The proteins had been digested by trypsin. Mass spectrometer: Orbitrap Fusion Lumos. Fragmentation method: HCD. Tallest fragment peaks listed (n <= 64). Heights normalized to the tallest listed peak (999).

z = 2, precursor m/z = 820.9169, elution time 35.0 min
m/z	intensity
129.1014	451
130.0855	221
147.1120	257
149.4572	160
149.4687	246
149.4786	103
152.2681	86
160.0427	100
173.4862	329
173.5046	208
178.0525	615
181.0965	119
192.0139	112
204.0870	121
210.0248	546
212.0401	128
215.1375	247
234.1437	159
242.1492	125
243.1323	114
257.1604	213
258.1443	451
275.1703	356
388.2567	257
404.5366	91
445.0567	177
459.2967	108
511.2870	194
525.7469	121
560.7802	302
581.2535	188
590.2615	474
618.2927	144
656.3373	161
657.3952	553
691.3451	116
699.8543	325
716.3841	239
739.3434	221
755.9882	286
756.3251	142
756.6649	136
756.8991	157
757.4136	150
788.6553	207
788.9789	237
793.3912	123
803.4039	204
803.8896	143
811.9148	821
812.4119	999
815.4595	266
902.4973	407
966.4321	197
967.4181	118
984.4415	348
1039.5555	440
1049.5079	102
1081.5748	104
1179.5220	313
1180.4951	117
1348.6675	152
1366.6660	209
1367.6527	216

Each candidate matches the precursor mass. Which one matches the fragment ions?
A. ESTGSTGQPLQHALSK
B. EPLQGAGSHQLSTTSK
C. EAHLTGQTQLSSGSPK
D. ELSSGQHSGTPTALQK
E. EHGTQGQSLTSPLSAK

Chosen: D (ELSSGQHSGTPTALQK). Totals of matched b and y ions: 3 for A, 2 for B, 1 for C, 14 for D and 1 for E.

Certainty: near certain, 99%
Peak labels:
129.1014	y1-H2O
130.0855	y1-NH3
147.1120	y1
215.1375	a2
242.1492	internal LQ
243.1323	b2
257.1604	y2-H2O
258.1443	y2-NH3
275.1703	y2
388.2567	y3
459.2967	y4
511.2870	internal PTALQ
618.2927	b13-H2O(2+)
656.3373	y13(2+)
657.3952	y6
691.3451	y14-NH3(2+)
699.8543	y14(2+)
739.3434	b7
811.9148	parent-H2O(2+)
812.4119	parent-NH3(2+)
815.4595	y8
902.4973	y9
966.4321	b10-H2O
967.4181	b10-NH3
984.4415	b10
1039.5555	y10
1366.6660	b14